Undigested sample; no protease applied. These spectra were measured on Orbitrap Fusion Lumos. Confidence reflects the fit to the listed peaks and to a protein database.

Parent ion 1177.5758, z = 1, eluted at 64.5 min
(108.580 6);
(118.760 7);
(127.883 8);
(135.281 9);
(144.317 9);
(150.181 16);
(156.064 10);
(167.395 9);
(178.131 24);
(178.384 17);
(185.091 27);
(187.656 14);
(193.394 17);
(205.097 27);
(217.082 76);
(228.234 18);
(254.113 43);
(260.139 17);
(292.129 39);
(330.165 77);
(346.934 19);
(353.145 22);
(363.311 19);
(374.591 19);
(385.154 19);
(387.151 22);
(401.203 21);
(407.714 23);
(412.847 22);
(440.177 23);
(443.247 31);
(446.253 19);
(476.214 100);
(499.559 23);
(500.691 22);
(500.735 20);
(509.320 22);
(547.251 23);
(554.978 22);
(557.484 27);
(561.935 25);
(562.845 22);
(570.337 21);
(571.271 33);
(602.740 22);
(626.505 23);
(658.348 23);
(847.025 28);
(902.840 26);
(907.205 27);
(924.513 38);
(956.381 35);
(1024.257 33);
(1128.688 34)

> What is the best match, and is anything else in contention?
SEIISTAPSSW
Assignment confidence: 0.99
Other possibilities: n/a

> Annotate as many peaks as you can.
  476.214 y4
  330.165 b3
  217.082 b2
  292.129 y2
  443.247 b4
  205.097 y1
  547.251 y5

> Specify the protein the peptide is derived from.
BCL-6 corepressor (BCOR, Q6W2J9), residues 499 to 509.